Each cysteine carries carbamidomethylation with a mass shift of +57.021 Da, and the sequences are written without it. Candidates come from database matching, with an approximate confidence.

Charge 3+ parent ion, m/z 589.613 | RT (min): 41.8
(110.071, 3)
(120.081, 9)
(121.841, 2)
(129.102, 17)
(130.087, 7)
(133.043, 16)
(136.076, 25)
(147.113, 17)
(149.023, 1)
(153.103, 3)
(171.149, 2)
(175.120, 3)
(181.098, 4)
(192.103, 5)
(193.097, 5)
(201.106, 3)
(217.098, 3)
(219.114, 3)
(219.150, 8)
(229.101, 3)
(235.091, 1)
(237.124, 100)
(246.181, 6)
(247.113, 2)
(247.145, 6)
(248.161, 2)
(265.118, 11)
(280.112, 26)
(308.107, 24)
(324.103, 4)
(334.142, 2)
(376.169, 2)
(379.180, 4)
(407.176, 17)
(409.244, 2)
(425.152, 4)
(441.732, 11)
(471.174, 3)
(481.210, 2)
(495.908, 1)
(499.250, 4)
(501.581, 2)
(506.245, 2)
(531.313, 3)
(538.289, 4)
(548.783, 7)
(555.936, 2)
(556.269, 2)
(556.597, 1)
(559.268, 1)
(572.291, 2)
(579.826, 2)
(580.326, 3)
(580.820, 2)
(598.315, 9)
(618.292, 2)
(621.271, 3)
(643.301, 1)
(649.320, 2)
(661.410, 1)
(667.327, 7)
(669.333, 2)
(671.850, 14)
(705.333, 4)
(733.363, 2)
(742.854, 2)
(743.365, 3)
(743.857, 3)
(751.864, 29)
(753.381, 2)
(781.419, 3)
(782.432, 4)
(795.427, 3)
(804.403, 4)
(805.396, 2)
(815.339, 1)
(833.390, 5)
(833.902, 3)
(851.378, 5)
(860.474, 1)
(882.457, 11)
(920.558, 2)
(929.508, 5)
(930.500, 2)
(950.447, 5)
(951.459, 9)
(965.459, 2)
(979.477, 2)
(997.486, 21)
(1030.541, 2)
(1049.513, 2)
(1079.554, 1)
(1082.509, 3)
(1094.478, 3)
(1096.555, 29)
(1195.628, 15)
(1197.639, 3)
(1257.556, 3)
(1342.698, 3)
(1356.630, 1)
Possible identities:
#1 TYCFVVDSKEEYVK 90%
PTMs: only the fixed ones; Chemical formula: C80H119N17O26S; Monoisotopic mass: 1765.8233 Da; Matched intensity: 76%; Bond coverage: 13 of 13; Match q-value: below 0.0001; From protein: Myosin-3 (Myh3, P13541); Location: 36-49; Precursor neutral mass: 1765.817 Da
Identified fragments: 147.113 (y1), 246.181 (y2), 409.244 (y3), 538.289 (y4), 667.327 (y5), 795.427 (y6), 882.457 (y7), 441.732 (y7++), 997.486 (y8), 499.250 (y8++), 1096.555 (y9), 548.783 (y9++), 1195.628 (y10), 598.315 (y10++), 1342.698 (y11), 671.850 (y11++), 751.864 (y12++), 501.581 (y12+++), 833.390 (y13++), 555.936 (y13+++), 265.118 (b2), 425.152 (b3), 129.102 (y1-H2O), 130.087 (y1-NH3), 649.320 (y5-H2O), 979.477 (y8-H2O), 742.854 (y12-H2O++), 1082.509 (b9-H2O), 237.124 (a2), 219.150 (internal-FV-CO), 247.145 (internal-FV), 280.112 (internal-CF-CO), 308.107 (internal-CF), 324.103 (internal-YC), 407.176 (internal-CFV), 471.174 (internal-YCF), 506.245 (internal-CFVV), 120.081 (imm(F)), 133.043 (imm(C(cam))), 136.076 (imm(Y)), 556.269 (y13+++ isotope)

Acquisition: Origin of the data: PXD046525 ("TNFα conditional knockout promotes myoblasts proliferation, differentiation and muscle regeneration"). Material from Mus musculus was analysed. Conditions of this sample: material: primary myoblasts; genotype: floxed control (Tnf flox); time: 2 days differentiation; extract: nuclear protein fraction. Enzyme: trypsin. Spectra were recorded on Orbitrap Exploris 480 using HCD fragmentation.